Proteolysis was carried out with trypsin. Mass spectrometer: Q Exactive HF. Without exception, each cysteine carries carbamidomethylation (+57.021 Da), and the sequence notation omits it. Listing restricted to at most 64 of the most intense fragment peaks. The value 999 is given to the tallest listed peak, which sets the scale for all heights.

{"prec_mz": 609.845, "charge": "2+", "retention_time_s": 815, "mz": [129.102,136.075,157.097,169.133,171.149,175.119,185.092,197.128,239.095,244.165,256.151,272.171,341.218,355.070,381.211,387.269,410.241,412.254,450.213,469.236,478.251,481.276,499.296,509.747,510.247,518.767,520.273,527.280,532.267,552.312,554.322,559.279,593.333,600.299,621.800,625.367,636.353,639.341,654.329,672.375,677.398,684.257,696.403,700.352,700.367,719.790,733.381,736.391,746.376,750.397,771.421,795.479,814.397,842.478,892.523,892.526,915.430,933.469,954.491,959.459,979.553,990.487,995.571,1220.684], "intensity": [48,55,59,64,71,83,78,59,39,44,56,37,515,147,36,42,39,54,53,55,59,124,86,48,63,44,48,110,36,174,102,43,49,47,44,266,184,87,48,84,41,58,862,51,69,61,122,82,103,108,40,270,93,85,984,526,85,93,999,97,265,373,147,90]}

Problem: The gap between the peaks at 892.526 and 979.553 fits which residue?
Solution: That is a gap of 87.027, so it matches serine (S) (residue mass 87.032).

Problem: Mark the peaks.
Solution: {"129.102": "y1-18", "244.165": "y2", "341.218": "y3", "381.211": "int(PSPV)", "410.241": "int(PVAAA)", "412.254": "y4", "481.276": "y11-18^2+", "554.322": "y6", "625.367": "y7", "696.403": "y8", "736.391": "b9", "795.479": "y9", "892.526": "y10", "979.553": "y11"}

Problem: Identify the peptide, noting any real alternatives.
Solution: AAPSPVAAAAAPPK
Match confidence: near certain, 99%

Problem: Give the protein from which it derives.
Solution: methylmalonate-semialdehyde dehydrogenase (CoA acylating) (CHLRE_16g675650v5, A8J3L9), residues 22 to 35.

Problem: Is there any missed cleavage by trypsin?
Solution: No.

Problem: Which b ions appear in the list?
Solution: b9.